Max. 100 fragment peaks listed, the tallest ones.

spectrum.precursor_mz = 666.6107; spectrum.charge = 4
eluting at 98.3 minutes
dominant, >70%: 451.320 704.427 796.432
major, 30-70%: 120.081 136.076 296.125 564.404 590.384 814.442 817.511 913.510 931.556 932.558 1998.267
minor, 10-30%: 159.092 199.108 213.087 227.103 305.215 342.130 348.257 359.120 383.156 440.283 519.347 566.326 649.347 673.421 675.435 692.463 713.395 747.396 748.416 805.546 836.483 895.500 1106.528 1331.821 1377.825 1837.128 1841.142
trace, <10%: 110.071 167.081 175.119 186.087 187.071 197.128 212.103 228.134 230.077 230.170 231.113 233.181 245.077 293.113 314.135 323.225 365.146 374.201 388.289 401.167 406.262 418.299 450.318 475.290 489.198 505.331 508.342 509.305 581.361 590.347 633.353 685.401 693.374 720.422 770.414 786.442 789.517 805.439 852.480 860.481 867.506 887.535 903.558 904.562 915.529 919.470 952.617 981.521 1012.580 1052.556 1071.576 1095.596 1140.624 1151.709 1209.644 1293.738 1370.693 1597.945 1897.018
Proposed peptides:
1. (+304.21)-GFGFTVVGGDEPDEFLQIK(+304.21)	very high, 99%
PTMs: a TMTpro tag on the N-terminus and a TMTpro tag on K19
Calculated mass: 2662.4140 Da
Bonds covered: 12 of 18
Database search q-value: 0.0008
Observed mass: 2662.414 Da
Order not shown by the fragments: G1-F2, G8-E11, P12-E14
Fragment assignments:
immonium F 120.081
internal GGD 230.077
tag ion 305.215
internal DEP 342.130
internal GGDE 359.120
y1 451.320
internal PDEF 489.198
b2 509.305
y2 564.404
b3 566.326
y3-NH3 675.435
a4 685.401
y3 692.463
b4 713.395
a5 786.442
b5-H2O 796.432
y4 805.546
b5 814.442
b6-H2O 895.500
b6 913.510
y5 952.617
b7 1012.580
y8 1293.738
b11 1370.693

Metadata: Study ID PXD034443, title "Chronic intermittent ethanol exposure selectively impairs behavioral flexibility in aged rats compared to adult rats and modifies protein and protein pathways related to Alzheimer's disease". Biological source: Rattus norvegicus. Enzyme used for proteolysis: trypsin. Which instrument? Q Exactive HF.